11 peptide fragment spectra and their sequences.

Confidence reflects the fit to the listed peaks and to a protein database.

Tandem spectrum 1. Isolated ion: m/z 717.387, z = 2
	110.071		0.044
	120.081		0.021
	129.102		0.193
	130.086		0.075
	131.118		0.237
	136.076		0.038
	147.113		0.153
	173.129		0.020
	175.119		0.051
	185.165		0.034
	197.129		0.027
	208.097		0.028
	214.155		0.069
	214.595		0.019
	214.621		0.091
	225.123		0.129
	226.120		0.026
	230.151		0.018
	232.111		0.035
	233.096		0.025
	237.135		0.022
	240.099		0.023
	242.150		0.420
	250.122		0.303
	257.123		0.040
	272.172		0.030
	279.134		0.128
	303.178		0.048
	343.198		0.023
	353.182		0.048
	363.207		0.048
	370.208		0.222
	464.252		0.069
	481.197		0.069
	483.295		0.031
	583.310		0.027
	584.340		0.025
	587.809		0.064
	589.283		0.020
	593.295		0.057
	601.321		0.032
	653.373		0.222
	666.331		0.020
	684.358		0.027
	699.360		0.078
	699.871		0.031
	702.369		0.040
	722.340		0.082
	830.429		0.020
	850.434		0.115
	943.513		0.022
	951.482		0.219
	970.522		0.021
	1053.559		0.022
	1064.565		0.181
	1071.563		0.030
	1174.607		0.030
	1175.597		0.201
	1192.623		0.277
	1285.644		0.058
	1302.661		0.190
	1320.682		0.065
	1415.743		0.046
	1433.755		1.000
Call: LQQLTKEETICK
Estimated confidence: very high, 99%
Interpreted peaks: {"147.113": "y1", "250.122": "y2", "363.207": "y3", "464.252": "y4", "593.295": "y5", "722.340": "y6", "850.434": "y7", "951.482": "y8", "1064.565": "y9", "1192.623": "y10", "1320.682": "y11", "242.150": "b2", "370.208": "b3", "483.295": "b4", "584.340": "b5", "970.522": "b8", "1071.563": "b9", "129.102": "y1-H2O", "130.086": "y1-NH3", "232.111": "y2-H2O", "233.096": "y2-NH3", "1174.607": "y10-H2O", "1175.597": "y10-NH3", "587.809": "y10-H2O²⁺", "1302.661": "y11-H2O", "225.123": "b2-NH3", "353.182": "b3-NH3", "1053.559": "b9-H2O", "214.155": "a2", "230.151": "internal TK", "257.123": "internal QQ", "343.198": "internal QLT"}

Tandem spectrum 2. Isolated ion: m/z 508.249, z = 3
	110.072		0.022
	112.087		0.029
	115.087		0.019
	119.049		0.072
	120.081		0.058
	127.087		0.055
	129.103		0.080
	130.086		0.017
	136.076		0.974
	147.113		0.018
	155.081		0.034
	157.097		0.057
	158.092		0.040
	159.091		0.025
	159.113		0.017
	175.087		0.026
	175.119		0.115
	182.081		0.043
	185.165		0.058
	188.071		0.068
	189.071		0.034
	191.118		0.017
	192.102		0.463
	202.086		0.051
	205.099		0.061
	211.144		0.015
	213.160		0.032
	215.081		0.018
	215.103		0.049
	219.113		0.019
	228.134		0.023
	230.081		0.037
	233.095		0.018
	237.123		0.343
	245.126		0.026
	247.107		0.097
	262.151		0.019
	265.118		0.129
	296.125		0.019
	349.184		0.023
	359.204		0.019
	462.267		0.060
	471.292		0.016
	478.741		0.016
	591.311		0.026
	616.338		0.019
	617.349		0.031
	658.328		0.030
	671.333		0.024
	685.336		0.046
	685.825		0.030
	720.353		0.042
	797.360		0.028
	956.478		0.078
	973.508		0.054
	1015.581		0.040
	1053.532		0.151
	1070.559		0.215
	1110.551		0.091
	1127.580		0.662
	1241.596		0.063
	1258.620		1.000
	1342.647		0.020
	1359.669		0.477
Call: YTMGPPREELSSR
Estimated confidence: very high, 99%
Interpreted peaks: {"175.119": "y1", "262.151": "y2", "349.184": "y3", "462.267": "y4", "591.311": "y5", "720.353": "y6", "973.508": "y8", "1070.559": "y9", "1127.580": "y10", "1258.620": "y11", "1359.669": "y12", "265.118": "b2", "158.092": "y1-NH3", "245.126": "y2-NH3", "956.478": "y8-NH3", "478.741": "y8-NH3²⁺", "1053.532": "y9-NH3", "1110.551": "y10-NH3", "1241.596": "y11-NH3", "1342.647": "y12-NH3", "671.333": "y12-H2O²⁺", "247.107": "b2-H2O", "237.123": "a2", "127.087": "internal GP-CO", "155.081": "internal GP", "189.071": "internal MG", "205.099": "internal TM-CO", "233.095": "internal TM", "112.087": "imm R-NH3", "136.076": "imm Y"}

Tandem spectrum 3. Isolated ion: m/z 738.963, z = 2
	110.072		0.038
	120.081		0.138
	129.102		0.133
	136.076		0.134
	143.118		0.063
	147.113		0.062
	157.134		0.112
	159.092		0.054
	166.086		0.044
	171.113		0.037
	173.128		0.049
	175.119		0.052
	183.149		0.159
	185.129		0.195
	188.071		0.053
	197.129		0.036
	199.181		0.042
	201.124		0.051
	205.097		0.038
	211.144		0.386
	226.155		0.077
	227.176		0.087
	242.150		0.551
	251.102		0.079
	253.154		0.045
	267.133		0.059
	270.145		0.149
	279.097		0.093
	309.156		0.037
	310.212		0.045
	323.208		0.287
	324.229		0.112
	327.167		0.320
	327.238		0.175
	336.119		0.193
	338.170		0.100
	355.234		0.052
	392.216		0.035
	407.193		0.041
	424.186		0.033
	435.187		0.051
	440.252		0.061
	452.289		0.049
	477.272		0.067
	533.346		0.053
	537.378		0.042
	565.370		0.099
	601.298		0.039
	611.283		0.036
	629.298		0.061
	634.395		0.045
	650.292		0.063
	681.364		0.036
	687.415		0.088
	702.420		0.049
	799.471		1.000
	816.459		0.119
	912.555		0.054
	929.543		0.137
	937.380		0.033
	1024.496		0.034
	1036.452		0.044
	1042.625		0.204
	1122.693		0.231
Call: ALGLPLIPPKPITF
Estimated confidence: very high, 99%
Interpreted peaks: {"166.086": "y1", "267.133": "y2", "477.272": "y4", "702.420": "y6", "799.471": "y7", "912.555": "y8", "1122.693": "y10", "185.129": "b2", "242.150": "b3", "355.234": "b4", "452.289": "b5", "565.370": "b6", "157.134": "a2", "327.238": "a4", "537.378": "a6", "323.208": "internal PPK", "324.229": "internal LPL", "533.346": "internal PPKPI", "634.395": "internal PPKPIT", "120.081": "imm F"}

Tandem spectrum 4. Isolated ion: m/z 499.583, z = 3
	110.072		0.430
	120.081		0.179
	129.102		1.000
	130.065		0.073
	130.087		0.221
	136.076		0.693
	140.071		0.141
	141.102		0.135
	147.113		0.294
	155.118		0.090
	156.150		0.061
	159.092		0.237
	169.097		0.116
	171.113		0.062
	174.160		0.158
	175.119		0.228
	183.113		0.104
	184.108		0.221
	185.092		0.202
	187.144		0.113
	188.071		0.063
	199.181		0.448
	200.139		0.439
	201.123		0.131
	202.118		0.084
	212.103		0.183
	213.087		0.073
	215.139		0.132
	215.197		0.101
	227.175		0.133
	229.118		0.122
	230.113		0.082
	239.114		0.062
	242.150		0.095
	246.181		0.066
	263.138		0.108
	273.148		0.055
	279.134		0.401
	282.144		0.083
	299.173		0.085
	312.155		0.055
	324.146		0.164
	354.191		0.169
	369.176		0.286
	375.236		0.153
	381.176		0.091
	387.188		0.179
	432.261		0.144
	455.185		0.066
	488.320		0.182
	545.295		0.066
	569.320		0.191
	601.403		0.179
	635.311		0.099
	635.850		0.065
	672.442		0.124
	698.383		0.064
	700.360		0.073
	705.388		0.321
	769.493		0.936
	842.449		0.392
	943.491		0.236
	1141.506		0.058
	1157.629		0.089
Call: NIKDYYMHWVK
Estimated confidence: very high, 98%
Interpreted peaks: {"147.113": "y1", "246.181": "y2", "432.261": "y3", "569.320": "y4", "700.360": "y5", "1141.506": "y8", "381.176": "y8³⁺", "635.311": "y9²⁺", "129.102": "y1-H2O", "130.087": "y1-NH3", "200.139": "a2", "455.185": "internal MHW", "110.072": "imm H", "136.076": "imm Y", "159.092": "imm W"}

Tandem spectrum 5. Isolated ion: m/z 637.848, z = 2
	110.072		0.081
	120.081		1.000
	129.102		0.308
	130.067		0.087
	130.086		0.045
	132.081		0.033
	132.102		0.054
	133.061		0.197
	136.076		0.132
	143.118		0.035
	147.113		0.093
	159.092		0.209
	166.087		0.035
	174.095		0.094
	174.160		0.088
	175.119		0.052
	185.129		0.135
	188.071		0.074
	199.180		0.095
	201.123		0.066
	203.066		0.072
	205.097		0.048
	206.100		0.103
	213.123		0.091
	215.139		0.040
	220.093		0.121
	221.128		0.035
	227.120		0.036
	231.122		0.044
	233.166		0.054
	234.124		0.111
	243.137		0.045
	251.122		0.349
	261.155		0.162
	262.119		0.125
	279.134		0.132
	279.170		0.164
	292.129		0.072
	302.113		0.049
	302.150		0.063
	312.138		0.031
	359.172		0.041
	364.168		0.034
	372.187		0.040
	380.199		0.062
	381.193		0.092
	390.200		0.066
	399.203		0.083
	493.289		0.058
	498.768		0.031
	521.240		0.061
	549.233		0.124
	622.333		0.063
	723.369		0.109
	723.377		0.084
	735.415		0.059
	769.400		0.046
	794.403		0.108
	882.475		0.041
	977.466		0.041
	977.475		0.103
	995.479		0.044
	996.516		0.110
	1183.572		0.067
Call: NKHLEIFNFL
Estimated confidence: high, 90%
Interpreted peaks: {"132.102": "y1", "279.170": "y2", "380.199": "b3", "493.289": "b4", "622.333": "b5", "735.415": "b6", "882.475": "b7", "996.516": "b8", "498.768": "b8²⁺", "390.200": "internal EIF", "110.072": "imm H", "120.081": "imm F"}

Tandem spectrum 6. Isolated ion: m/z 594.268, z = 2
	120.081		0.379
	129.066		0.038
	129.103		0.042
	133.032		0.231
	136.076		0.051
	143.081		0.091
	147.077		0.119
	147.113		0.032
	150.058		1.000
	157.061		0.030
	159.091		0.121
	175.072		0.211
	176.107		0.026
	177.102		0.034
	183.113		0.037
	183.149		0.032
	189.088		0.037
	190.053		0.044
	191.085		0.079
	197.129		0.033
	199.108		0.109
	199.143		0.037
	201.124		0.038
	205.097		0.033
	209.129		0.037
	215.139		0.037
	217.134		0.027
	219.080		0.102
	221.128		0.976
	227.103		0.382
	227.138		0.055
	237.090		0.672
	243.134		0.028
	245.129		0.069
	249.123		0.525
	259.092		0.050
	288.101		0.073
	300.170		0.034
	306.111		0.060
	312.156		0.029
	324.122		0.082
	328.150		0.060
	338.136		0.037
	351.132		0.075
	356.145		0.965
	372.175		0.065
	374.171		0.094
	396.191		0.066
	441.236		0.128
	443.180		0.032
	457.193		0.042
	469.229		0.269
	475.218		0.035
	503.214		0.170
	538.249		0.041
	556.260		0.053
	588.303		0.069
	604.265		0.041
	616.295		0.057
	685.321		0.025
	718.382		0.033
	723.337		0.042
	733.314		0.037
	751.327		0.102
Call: TFFPEEISSM
Estimated confidence: very high, 99%
Interpreted peaks: {"150.058": "y1", "237.090": "y2", "324.122": "y3", "249.123": "b2", "396.191": "b3", "751.327": "b6", "219.080": "y2-H2O", "306.111": "y3-H2O", "733.314": "b6-H2O", "221.128": "a2", "723.337": "a6", "147.077": "internal SS-CO", "157.061": "internal SS-H2O", "175.072": "internal SS", "183.113": "internal IS-H2O", "199.108": "internal PE-CO", "201.124": "internal IS", "215.139": "internal EI-CO", "217.134": "internal FP-CO", "227.103": "internal PE", "243.134": "internal EI", "245.129": "internal FP", "259.092": "internal EE", "338.136": "internal PEE-H2O", "356.145": "internal PEE", "372.175": "internal EEI", "374.171": "internal FPE", "469.229": "internal PEEI", "503.214": "internal FPEE", "556.260": "internal PEEIS", "120.081": "imm F"}

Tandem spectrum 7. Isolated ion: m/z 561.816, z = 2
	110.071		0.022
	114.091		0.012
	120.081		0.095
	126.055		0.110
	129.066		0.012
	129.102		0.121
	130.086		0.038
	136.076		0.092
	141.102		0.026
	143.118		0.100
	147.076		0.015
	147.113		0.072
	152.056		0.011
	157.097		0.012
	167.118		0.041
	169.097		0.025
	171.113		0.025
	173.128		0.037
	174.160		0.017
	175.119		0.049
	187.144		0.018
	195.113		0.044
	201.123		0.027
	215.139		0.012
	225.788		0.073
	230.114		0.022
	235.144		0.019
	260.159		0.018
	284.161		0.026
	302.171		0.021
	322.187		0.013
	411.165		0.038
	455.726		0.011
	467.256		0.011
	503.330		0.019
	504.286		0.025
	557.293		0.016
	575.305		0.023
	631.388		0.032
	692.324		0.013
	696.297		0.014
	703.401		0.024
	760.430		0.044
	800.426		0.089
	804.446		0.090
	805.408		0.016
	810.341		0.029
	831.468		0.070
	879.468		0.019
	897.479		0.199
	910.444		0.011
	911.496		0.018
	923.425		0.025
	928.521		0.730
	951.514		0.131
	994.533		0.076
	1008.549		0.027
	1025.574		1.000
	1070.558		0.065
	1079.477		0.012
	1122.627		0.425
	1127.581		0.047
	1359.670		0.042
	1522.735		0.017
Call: PPPAEQLSRK
Estimated confidence: very high, 99%
Interpreted peaks: {"147.113": "y1", "503.330": "y4", "631.388": "y5", "760.430": "y6", "831.468": "y7", "928.521": "y8", "1025.574": "y9", "195.113": "b2", "129.102": "y1-H2O", "130.086": "y1-NH3", "911.496": "y8-NH3", "1008.549": "y9-NH3", "504.286": "y9-H2O²⁺", "167.118": "a2", "1122.627": "prec", "141.102": "internal PA-CO", "169.097": "internal PA", "173.128": "internal LS-CO", "201.123": "internal LS"}

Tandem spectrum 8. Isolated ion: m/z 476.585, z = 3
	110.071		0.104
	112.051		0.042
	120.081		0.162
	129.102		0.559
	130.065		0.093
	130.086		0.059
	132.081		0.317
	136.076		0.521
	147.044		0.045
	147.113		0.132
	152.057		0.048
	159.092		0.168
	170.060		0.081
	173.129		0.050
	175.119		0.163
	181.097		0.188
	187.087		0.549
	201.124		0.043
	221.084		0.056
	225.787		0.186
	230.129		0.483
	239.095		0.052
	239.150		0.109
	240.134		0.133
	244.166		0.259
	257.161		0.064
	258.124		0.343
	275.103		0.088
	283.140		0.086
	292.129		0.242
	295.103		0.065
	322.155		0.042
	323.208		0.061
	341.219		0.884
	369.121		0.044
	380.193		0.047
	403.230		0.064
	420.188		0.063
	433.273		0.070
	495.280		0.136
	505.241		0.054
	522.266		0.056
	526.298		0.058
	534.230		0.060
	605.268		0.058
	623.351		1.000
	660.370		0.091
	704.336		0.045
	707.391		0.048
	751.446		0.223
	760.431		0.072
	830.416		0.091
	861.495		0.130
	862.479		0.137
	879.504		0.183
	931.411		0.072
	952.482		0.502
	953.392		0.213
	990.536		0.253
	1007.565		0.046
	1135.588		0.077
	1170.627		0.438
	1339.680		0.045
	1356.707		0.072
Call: AWYQQKPGQPPK
Estimated confidence: very high, 99%
Interpreted peaks: {"147.113": "y1", "244.166": "y2", "341.219": "y3", "526.298": "y5", "623.351": "y6", "751.446": "y7", "879.504": "y8", "1007.565": "y9", "1170.627": "y10", "1356.707": "y11", "258.124": "b2", "129.102": "y1-H2O", "130.086": "y1-NH3", "323.208": "y3-H2O", "862.479": "y8-NH3", "990.536": "y9-NH3", "1339.680": "y11-NH3", "230.129": "a2", "257.161": "internal QK", "283.140": "internal PGQ", "292.129": "internal YQ", "380.193": "internal PGQP", "420.188": "internal YQQ", "136.076": "imm Y", "159.092": "imm W"}

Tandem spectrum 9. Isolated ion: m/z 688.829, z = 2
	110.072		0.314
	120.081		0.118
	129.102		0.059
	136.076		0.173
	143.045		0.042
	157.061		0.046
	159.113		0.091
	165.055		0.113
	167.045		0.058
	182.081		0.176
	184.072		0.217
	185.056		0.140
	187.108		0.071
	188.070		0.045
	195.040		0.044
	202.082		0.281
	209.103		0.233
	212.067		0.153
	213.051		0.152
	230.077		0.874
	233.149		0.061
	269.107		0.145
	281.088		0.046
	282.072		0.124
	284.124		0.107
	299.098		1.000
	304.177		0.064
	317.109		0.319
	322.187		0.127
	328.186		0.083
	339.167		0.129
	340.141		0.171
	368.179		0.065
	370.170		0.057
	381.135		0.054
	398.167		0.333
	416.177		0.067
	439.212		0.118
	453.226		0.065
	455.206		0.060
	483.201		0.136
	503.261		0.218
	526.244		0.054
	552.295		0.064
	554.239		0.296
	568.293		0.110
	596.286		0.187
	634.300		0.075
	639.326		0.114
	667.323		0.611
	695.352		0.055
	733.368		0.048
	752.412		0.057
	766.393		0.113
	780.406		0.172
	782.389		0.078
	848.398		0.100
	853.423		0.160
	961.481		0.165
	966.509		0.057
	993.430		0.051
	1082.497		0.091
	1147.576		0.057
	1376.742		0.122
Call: NDSVLDVMHAIY
Estimated confidence: very high, 99%
Interpreted peaks: {"182.081": "y1", "503.261": "y4", "634.300": "y5", "733.368": "y6", "848.398": "y7", "961.481": "y8", "1147.576": "y10", "230.077": "b2", "317.109": "b3", "416.177": "b4", "1082.497": "b10", "212.067": "b2-H2O", "213.051": "b2-NH3", "299.098": "b3-H2O", "398.167": "b4-H2O", "202.082": "a2", "159.113": "internal SV-CO", "187.108": "internal SV", "209.103": "internal HA", "269.107": "internal MH", "322.187": "internal HAI", "328.186": "internal VLD", "340.141": "internal MHA", "439.212": "internal VMHA", "453.226": "internal MHAI", "483.201": "internal DVMH", "110.072": "imm H", "136.076": "imm Y"}

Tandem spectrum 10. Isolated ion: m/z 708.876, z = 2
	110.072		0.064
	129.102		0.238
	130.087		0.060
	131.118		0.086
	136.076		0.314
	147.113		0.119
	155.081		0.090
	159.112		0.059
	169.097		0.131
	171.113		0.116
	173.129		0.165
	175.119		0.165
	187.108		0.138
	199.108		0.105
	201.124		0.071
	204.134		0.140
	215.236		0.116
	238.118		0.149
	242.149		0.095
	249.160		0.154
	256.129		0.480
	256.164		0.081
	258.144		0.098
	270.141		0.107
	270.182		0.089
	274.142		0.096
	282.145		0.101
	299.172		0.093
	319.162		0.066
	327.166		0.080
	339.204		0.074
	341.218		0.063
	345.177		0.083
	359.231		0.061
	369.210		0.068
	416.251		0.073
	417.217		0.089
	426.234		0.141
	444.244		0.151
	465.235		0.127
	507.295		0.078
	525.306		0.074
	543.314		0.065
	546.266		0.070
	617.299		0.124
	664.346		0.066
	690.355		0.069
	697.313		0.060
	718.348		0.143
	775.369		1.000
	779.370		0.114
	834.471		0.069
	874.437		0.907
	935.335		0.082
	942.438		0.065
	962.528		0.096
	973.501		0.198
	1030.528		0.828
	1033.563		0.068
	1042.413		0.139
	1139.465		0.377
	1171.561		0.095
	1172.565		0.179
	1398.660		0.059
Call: VSSIGVVGTAEQNR
Estimated confidence: very high, 99%
Interpreted peaks: {"175.119": "y1", "417.217": "y3", "546.266": "y4", "617.299": "y5", "718.348": "y6", "775.369": "y7", "874.437": "y8", "973.501": "y9", "1030.528": "y10", "187.108": "b2", "274.142": "b3", "444.244": "b5", "543.314": "b6", "169.097": "b2-H2O", "256.129": "b3-H2O", "369.210": "b4-H2O", "426.234": "b5-H2O", "525.306": "b6-H2O", "159.112": "a2", "416.251": "a5", "171.113": "internal IG", "173.129": "internal SI-CO", "201.124": "internal SI", "256.164": "internal GVV", "258.144": "internal SIG", "270.182": "internal IGV", "345.177": "internal SSIG"}

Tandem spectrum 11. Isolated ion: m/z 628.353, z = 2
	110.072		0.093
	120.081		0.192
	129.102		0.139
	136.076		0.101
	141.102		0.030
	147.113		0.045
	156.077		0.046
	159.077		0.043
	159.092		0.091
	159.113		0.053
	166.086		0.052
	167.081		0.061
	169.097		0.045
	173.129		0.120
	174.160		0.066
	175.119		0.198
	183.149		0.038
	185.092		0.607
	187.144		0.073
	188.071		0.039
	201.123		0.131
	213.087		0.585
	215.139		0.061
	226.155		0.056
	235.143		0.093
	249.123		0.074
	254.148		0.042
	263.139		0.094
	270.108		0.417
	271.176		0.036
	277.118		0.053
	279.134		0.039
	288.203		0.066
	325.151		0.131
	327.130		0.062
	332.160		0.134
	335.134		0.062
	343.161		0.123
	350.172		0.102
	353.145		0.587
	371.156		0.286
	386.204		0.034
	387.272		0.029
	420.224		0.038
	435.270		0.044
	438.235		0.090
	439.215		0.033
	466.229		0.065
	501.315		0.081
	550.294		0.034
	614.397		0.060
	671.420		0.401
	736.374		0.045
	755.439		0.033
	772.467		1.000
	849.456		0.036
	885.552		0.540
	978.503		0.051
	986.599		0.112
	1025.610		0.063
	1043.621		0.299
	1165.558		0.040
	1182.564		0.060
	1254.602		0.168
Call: (+26.02)-DAGTITGLNVLR
Estimated confidence: high, 85%
Interpreted peaks: {"175.119": "y1", "288.203": "y2", "387.272": "y3", "501.315": "y4", "614.397": "y5", "671.420": "y6", "772.467": "y7", "885.552": "y8", "986.599": "y9", "1043.621": "y10", "213.087": "b2", "270.108": "b3", "371.156": "b4", "271.176": "y2-NH3", "755.439": "y7-NH3", "1025.610": "y10-H2O", "353.145": "b4-H2O", "466.229": "b5-H2O", "185.092": "a2", "343.161": "a4", "159.077": "internal GT", "187.144": "internal TI-CO", "215.139": "internal TI", "386.204": "internal TGLN"}

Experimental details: The sample is from Mus musculus. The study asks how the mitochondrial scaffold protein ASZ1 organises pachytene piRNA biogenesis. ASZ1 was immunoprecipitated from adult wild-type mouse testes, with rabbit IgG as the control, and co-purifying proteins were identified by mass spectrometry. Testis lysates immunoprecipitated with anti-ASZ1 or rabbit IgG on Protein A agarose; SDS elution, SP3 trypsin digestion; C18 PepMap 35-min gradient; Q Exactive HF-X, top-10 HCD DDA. Protease used: trypsin. Note that fragments of known charge are reported as if singly charged.